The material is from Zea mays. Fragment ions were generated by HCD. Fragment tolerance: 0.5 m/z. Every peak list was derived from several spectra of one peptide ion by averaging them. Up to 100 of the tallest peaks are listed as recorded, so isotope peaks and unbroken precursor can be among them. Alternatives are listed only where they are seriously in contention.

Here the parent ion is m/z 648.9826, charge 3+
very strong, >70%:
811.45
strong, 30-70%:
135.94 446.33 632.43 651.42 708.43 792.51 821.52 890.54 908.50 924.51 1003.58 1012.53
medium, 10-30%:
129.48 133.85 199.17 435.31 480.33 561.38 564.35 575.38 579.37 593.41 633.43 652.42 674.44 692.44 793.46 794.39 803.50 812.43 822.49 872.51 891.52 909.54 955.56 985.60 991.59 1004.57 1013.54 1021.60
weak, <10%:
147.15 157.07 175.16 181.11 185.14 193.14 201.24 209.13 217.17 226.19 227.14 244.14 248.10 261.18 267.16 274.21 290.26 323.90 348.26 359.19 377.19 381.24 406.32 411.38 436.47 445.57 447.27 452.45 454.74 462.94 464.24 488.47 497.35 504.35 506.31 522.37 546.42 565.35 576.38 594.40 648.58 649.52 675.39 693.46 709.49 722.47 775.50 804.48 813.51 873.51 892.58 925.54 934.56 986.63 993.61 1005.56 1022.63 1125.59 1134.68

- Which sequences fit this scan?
  EGVVHAVESLIC(cam)SESSNK (secure)

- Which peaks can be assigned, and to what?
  [(147.15, "y1 +K"), (261.18, "y2 +N"), (348.26, "y3 +S"), (435.31, "y4 +S"), (564.35, "y5 +E"), (651.42, "y6 +S"), (811.45, "y7 +C(cam)"), (406.32, "y7^2"), (924.51, "y8 +I"), (522.37, "b5"), (593.41, "b6 +A"), (692.44, "b7 +V"), (821.52, "b8 +E"), (411.38, "b8^2"), (1021.60, "b10 +SL"), (1134.68, "b11 +I"), (546.42, "y5-H2O"), (504.35, "b5-H2O"), (575.38, "b6-H2O"), (674.44, "b7-H2O"), (803.50, "b8-H2O"), (890.54, "b9-H2O"), (1003.58, "b10-H2O"), (908.50, "b9 or y17^2"), (436.47, "y4 isotope"), (576.38, "b6-H2O isotope"), (594.40, "b6 isotope"), (652.42, "y6 isotope"), (675.39, "b7-H2O isotope"), (693.46, "b7 isotope"), (804.48, "b8-H2O isotope"), (812.43, "y7 isotope"), (822.49, "b8 isotope"), (891.52, "b9-H2O isotope"), (925.54, "y8 isotope"), (1004.57, "b10-H2O isotope"), (1022.63, "b10 isotope")]

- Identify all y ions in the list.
  y1, y2, y3, y4, y5, y6, y7 and y8.

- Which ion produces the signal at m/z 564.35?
  The peak at m/z 564.35 is assigned to y5, which represents the last 5 residues (ESSNK), charge 1+.

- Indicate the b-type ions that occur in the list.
  b5, b6, b7, b8, b10 and b11.